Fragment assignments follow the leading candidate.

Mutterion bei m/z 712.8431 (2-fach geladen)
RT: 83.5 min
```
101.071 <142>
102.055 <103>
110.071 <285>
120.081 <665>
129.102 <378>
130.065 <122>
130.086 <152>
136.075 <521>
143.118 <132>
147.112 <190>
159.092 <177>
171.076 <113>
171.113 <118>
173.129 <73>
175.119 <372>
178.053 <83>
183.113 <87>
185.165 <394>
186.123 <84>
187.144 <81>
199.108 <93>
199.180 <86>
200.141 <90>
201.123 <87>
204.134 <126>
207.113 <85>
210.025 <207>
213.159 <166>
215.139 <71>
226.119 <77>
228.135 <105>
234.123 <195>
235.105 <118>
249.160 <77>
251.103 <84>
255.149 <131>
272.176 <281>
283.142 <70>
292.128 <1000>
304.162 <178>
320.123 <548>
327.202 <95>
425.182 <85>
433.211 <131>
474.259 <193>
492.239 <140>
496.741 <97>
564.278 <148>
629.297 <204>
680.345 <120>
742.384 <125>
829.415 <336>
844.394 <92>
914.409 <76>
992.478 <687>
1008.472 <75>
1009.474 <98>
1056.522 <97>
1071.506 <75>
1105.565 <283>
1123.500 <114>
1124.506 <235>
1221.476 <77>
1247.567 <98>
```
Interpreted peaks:
175.119  y1 +R
304.162  y2 +E
492.239  y4 +ST
629.297  y5 +H
742.384  y6 +L
829.415  y7 +S
992.478  y8 +Y
496.741  y8 2+
1105.565  y9 +I
320.123  b2 +(cam)-DF
433.211  b3 +I
292.128  a2
173.129  int. SL-CO
183.113  int. SL-H2O
201.123  int. SL
251.103  int. YS
102.055  imm(E)
110.071  imm(H)
120.081  imm(F)
136.075  imm(Y)
Call: (cam)-DFIYSLHSTER
Conf.: weak
Other contenders: D(cam)FIYSLHSTER (very weak)
The doubt is over which residue is modified.
Measured neutral mass: 1423.672 Da

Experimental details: The sample analysed here came from Mus musculus. The sample: genotype: wild type. The proteins had been digested by trypsin. MS instrument: Q Exactive Plus | fragmentation: HCD.